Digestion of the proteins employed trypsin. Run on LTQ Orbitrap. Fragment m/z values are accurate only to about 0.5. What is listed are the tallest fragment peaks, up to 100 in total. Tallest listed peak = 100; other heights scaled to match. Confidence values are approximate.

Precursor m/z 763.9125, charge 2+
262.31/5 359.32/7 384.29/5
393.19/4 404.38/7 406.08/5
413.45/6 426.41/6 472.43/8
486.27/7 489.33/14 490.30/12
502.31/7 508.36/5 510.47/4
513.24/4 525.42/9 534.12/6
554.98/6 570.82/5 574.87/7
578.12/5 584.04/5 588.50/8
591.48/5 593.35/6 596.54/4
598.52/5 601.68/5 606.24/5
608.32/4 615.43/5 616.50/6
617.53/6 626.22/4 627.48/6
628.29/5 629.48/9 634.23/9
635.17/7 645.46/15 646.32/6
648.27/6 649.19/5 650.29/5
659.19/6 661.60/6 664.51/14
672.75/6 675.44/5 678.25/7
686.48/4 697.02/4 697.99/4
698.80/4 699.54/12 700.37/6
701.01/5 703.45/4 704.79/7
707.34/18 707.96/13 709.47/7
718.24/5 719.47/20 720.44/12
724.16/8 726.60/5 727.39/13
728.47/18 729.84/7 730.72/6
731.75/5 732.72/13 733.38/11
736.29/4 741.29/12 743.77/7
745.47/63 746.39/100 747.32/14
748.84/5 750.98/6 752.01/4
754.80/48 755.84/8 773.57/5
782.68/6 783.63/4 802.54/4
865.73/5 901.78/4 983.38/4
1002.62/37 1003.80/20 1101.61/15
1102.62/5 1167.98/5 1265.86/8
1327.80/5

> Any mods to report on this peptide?
No.

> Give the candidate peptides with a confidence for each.
LPSQVTQQGVQVDK - firm

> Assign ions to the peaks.
y2 262.31, b4 426.41, y4-17 472.43, y4 489.33, b5-17 508.36, b5 525.42, y5 588.50, a6 598.52, y6-18 627.48, y6 645.46, y6 M+1 646.32, y13^2 707.34, p-18^2 754.80, y7 773.57, y9 1002.62, y9 M+1 1003.80, y10 1101.61, y10 M+1 1102.62, b12 1265.86